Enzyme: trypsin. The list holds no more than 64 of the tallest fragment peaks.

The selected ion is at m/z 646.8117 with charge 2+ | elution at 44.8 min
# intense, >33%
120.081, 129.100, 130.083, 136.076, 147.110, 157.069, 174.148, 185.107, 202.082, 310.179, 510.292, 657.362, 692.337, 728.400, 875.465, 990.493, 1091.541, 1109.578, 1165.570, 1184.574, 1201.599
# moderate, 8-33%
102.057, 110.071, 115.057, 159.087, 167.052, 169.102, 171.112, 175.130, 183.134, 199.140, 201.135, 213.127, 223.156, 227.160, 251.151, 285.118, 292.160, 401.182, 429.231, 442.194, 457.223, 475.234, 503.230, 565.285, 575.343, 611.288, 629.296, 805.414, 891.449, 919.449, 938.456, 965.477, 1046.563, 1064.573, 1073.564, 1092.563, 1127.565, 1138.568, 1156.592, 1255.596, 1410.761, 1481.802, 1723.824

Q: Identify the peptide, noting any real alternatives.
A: SNTDFAFSLYK (99%)

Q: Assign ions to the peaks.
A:
  875.465 y7
  202.082 b2
  728.400 y6
  310.179 y2
  120.081 imm. F
  1091.541 y9
  990.493 y8
  657.362 y5
  510.292 y4
  136.076 imm. Y
  429.231 y7-H2O(2+)
  285.118 b3-H2O

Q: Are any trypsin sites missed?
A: Count: 0.

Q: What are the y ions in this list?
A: y2, y4, y5, y6, y7, y8 and y9.

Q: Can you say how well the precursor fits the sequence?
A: m/z calculated: 646.8115. Resulting error: +0.3 ppm.